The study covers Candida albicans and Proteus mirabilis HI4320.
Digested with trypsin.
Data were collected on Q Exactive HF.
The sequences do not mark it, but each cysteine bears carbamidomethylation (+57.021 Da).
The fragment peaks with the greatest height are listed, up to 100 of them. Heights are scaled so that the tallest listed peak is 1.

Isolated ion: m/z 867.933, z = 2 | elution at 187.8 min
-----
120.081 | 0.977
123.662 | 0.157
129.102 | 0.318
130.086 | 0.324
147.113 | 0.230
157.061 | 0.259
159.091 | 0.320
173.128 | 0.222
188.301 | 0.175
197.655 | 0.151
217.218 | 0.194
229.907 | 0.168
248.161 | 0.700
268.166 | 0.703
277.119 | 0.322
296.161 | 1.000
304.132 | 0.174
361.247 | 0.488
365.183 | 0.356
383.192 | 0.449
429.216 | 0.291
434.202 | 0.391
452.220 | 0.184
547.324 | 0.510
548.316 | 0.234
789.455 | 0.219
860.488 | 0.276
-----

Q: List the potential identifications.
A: (-17.03)-QAISSFEEALEWLTK (99%)

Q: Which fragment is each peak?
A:
296.161 → b3
120.081 → imm F
268.166 → a3
248.161 → y2
547.324 → y4
361.247 → y3
383.192 → b4
365.183 → b4-18
130.086 → y1-17
277.119 → int(FE)
159.091 → imm W
129.102 → y1-18
429.216 → int(LEW)
860.488 → y7
147.113 → y1
789.455 → y6

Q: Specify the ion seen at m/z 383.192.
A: m/z 383.192 corresponds to b4, i.e. the first 4 residues (QAIS), charge 1+.